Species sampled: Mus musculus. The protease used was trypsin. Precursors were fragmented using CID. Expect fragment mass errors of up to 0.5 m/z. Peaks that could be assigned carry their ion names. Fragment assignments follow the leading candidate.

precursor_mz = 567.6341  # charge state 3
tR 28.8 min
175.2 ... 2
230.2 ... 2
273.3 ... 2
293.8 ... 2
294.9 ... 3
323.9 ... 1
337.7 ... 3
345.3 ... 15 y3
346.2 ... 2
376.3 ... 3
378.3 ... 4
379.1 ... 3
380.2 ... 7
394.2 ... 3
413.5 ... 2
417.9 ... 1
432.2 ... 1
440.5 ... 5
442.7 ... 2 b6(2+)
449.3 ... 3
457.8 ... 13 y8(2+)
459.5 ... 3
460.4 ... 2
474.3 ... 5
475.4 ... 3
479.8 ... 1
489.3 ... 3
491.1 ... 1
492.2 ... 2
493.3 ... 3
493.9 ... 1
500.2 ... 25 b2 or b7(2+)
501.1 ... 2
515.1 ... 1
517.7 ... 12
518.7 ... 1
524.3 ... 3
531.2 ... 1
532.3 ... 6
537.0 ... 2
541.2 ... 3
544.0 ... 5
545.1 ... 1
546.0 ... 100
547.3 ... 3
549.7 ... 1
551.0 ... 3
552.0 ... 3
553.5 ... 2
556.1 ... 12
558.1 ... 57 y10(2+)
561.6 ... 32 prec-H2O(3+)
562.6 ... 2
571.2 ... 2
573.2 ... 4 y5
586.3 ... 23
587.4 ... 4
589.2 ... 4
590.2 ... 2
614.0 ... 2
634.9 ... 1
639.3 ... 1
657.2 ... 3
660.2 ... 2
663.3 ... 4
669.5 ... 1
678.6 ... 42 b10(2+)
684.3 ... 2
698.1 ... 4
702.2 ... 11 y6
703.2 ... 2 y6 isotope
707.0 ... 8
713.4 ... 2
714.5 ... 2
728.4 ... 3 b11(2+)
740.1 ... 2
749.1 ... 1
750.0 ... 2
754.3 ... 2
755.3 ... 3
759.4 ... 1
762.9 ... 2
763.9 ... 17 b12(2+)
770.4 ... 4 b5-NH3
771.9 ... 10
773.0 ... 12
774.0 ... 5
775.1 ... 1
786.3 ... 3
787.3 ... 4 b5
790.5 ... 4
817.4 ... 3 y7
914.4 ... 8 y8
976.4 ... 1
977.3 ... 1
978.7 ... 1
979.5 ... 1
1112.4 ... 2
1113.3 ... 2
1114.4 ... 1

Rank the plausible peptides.
[+229.1629]-RNSSLPDENNVAR (99%)

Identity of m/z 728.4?
m/z: 728.4 | Ion: b11(2+) | Description: the first 11 residues (RNSSLPDENNV), charge 2+

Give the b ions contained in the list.
b5, b6, b10, b11 and b12.

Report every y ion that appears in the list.
y3, y5, y6, y7, y8 and y10.

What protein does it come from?
Ecotropic viral integration site 5 like (Evi5l, H3BKQ3), residues 502 to 514.